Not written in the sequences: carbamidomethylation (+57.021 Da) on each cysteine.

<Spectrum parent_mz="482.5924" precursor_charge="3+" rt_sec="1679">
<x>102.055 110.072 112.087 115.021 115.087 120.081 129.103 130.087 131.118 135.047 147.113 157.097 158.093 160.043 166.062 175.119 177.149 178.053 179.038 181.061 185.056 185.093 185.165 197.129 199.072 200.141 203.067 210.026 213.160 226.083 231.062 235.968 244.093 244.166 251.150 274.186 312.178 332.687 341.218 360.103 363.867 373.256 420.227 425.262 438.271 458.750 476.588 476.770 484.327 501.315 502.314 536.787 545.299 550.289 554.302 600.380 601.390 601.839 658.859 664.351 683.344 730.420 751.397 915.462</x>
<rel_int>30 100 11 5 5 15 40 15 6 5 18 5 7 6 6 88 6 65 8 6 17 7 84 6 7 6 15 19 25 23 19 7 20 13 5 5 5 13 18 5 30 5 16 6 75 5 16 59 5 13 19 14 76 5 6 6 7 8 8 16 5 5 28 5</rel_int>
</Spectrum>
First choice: ENIHLREELHR
Estimated probability: 0.99
Close rivals: none in contention
Modified residues: none | Monoisotopic mass: 1444.7535 Da | Explained intensity: 44% | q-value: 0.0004 | Observed mass: 1444.755 Da | Stretches of unproven order: none
What each peak is: 102.055 a1+, 110.072 H immonium, 112.087 R-NH3 immonium, 158.093 y1-NH3+, 175.119 y1+, 226.083 b2-H2O+, 244.093 b2+, 251.150 internal IH, 312.178 y2+, 363.867 y8+++, 420.227 y6++, 425.262 y3+, 476.588 precursor-H2O+++, 476.770 y7++, 536.787 y8-NH3++, 545.299 y8++, 554.302 y4+, 601.839 y9++, 658.859 y10++, 683.344 y5+

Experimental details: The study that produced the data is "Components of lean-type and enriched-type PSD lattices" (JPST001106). The study purifies postsynaptic density lattices from rat forebrain synaptic plasma membranes using different octylglucoside detergent concentrations, giving enriched-type and lean-type preparations. Shotgun proteomics of detergent-soluble and insoluble fractions identifies a minimum essential cytoskeleton, tubulin-based, and associated non-essential proteins. Experimental condition: organism: Rattus norvegicus. enzyme=trypsin. Acquired on Q Exactive with HCD.